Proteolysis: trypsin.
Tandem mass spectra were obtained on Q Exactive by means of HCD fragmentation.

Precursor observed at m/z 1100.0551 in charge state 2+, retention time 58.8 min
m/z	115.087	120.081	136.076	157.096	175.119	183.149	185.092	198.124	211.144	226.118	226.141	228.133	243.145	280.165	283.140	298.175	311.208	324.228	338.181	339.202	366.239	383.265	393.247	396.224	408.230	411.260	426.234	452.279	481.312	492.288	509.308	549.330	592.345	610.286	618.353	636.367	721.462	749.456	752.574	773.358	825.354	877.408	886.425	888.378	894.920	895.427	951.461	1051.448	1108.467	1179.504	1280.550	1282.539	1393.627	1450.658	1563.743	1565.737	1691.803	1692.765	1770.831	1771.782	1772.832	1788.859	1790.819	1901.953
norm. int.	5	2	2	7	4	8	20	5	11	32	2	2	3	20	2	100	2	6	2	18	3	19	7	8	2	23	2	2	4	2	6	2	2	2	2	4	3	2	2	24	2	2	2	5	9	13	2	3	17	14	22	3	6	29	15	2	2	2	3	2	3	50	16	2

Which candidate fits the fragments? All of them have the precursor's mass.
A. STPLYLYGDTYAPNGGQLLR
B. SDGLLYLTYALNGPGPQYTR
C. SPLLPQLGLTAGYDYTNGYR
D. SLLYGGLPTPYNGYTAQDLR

SPLLPQLGLTAGYDYTNGYR, candidate C. The matched b and y ions number 1 for A, 1 for B, 22 for C and 1 for D.

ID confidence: high
Assigned peaks: {"b3+": 298.175, "y16+": 1788.859, "int(PQ)": 226.118, "y13+": 1450.658, "y6+": 773.358, "b4+": 411.260, "y11+": 1280.550, "b3-H2O+": 280.165, "b2+": 185.092, "a4+": 383.265, "int(LPQ)": 339.202, "y9+": 1108.467, "y14+": 1563.743, "y10+": 1179.504, "y16++ isotope": 895.427, "int(PL)": 211.144, "y16++": 894.920, "int(PQLG)": 396.224, "int(PL-CO)": 183.149, "a2+": 157.096, "b4-H2O+": 393.247, "int(PLL)": 324.228, "y12+": 1393.627, "int(PQLGL)": 509.308, "y7+": 888.378, "int(PQ-CO)": 198.124, "b6+": 636.367, "y1+": 175.119, "y8+": 1051.448, "y16-H2O+": 1770.831, "a7+": 721.462, "y5+": 610.286, "y16-NH3++": 886.425, "imm Y": 136.076, "b7+": 749.456, "y17+": 1901.953, "y2+": 338.181, "b6-H2O+": 618.353, "y15+": 1691.803, "y17++": 951.461}